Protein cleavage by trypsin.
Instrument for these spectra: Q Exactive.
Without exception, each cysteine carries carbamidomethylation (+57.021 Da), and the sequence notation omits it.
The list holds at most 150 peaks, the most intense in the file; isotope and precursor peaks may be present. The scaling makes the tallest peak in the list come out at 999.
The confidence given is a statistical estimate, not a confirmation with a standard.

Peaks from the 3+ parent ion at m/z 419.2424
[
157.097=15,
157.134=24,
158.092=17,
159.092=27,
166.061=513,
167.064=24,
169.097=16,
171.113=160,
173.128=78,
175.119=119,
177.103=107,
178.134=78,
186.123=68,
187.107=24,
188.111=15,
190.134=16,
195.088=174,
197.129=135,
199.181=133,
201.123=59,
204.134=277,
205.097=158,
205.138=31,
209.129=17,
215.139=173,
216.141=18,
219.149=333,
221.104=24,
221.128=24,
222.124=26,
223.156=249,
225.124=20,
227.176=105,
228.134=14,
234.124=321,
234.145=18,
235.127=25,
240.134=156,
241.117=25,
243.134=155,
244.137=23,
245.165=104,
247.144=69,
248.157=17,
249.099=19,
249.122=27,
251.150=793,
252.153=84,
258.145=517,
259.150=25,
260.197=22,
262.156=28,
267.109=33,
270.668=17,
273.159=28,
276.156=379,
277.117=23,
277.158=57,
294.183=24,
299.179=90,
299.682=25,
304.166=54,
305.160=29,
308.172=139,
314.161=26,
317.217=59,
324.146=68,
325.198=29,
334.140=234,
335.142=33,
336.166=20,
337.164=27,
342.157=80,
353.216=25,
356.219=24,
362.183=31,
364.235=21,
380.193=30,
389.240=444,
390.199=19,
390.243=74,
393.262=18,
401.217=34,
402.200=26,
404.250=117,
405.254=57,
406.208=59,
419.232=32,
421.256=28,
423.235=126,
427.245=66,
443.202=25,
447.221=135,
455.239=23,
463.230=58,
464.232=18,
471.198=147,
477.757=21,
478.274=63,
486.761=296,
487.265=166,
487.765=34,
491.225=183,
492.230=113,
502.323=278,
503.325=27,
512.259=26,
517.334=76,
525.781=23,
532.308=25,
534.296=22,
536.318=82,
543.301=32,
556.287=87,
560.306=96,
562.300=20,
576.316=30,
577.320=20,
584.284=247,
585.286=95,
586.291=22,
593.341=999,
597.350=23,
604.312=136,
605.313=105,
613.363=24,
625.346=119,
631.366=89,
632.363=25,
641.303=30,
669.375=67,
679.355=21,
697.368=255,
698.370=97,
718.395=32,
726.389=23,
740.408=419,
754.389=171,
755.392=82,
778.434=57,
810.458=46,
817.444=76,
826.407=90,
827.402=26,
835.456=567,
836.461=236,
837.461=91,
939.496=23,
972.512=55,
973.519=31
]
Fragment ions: 171.113 (b2), 258.145 (y2-H2O), 259.150 (y2-H2O M+1), 276.156 (y2), 277.158 (y2 M+1), 308.172 (int(IHG)), 334.140 (int(GFE)), 335.142 (int(GFE) M+1), 342.157 (int(HGF)), 356.219 (int(ELL)), 364.235 (int(IIH)), 389.240 (y3), 390.199 (int(FEL)), 390.243 (y3 M+1), 393.262 (a4), 421.256 (b4), 447.221 (int(GFEL)), 455.239 (int(IHGF)), 471.198 (int(HGFE)), 477.757 (y8-H2O 2+), 478.274 (b5), 486.761 (y8 2+), 487.265 (y8 2+ M+1), 487.765 (y8 2+ M+2), 502.323 (y4), 503.325 (y4 M+1), 534.296 (y9-H2O 2+), 543.301 (y9 2+), 597.350 (a6), 625.346 (b6), 631.366 (y5), 726.389 (a7), 754.389 (b7), 755.392 (b7 M+1), 778.434 (y6), 817.444 (y7-H2O), 835.456 (y7), 836.461 (y7 M+1), 837.461 (y7 M+2), 972.512 (y8), 973.519 (y8 M+1)
Proposed sequence: GIIHGFELLEK
P(correct): 99%
Not ruled out: n/a
Modifications: none
Formula: C59H94N14O16
Intensity explained: 34%
Cleavages seen: 8 of 10
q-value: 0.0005
Order not shown by the fragments: G1-I2, E10-K11